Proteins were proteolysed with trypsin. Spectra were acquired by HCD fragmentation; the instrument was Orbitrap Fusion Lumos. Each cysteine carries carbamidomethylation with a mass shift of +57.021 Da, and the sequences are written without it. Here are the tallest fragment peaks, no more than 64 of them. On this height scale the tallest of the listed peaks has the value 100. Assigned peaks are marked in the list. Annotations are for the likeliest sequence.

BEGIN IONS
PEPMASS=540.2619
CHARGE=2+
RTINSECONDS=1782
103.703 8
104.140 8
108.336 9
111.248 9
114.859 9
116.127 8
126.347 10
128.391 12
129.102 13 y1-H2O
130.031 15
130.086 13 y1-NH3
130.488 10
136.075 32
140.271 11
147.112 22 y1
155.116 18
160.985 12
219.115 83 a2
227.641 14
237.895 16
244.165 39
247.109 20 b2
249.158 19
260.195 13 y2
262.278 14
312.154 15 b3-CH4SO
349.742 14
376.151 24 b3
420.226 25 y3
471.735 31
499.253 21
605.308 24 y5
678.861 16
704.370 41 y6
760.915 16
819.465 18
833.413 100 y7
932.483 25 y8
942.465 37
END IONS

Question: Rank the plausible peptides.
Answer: M[Oxidation]VEVNACLK
ID confidence: high

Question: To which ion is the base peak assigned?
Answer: The peak at m/z 833.413 belongs to y7, i.e. the last 7 residues (EVNACLK), charge 1+.

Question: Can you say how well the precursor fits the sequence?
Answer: Theory gives m/z 540.2648; the error is then -5.4 ppm.

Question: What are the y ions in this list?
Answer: y1, y2, y3, y5, y6, y7 and y8.

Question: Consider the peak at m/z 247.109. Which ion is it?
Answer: The annotation at m/z 247.109 is b2, which stands for the first 2 residues (MV), charge 1+.